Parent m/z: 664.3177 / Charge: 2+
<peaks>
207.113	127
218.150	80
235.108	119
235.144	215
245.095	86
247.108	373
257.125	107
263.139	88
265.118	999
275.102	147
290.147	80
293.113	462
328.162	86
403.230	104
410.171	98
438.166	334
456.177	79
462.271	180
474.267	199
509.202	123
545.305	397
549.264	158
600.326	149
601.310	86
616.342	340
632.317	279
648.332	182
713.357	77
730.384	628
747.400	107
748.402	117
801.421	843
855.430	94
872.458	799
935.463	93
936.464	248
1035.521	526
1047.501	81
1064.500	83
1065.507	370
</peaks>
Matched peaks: 290.147: y(2), 403.230: y(3), 474.267: y(4), 545.305: y(5), 616.342: y(6), 730.384: y(7), 801.421: y(8), 872.458: y(9), 1035.521: y(10), 293.113: b(2), 456.177: b(3), 713.357: y(7)-17, 855.430: y(9)-17, 275.102: b(2)-18, 438.166: b(3)-18, 509.202: b(4)-18, 265.118: a(2), 207.113: internal-YA-28, 235.108: internal-YA, 257.125: internal-AAN, 328.162: internal-AANA
Rank 1: EYYAANAAALDR (secure, 99%)
Formula: C58H86N16O20; Calculated monoisotopic mass: 1326.6204 Da; Mass error: +0.3 ppm; Explained intensity: 68%; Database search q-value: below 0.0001; Neutral mass: 1326.621 Da

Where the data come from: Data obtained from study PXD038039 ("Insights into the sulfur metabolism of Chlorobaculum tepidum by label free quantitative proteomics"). Biological source: Chlorobaculum tepidum TLS. The sample: material: whole cell lysate; time: 40 hours post incubation. Proteins were subjected to digestion with trypsin. Fragmented by HCD.